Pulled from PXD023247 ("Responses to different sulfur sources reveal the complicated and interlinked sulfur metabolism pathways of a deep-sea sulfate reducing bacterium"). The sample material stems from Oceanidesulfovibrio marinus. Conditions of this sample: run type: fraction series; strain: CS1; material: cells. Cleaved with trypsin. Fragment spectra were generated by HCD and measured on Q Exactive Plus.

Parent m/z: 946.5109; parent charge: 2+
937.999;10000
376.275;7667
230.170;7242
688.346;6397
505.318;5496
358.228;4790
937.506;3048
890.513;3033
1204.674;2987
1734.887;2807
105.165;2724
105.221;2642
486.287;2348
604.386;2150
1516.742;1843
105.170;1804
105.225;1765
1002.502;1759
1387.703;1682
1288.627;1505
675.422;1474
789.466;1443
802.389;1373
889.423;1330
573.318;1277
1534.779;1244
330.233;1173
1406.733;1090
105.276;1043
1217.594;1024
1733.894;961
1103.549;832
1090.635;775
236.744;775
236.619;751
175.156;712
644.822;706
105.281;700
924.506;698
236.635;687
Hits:
1. (+229.16)-QQSDNSITNAVEK(+229.16) (99%)
Precursor error: +1.0 ppm
Share of listed intensity explained: 80%
Precursor neutral mass: 1891.007 Da
Order not fixed by the main ion series: none
Explained peaks:
mz,ion
230.17,intact tag
330.23,a1
358.23,b1
376.28,y1
486.29,b2
505.32,y2
573.32,b3
604.39,y3
675.42,y4
688.35,b4
789.47,y5
802.39,b5
889.42,b6
890.51,y6
937.51,precursor-18^2
938.00,precursor-17^2
1002.50,b7
1090.64,y8
1103.55,b8
1204.67,y9
1217.59,b9
1288.63,b10
1387.70,b11
1406.73,y11
1516.74,b12
1534.78,y12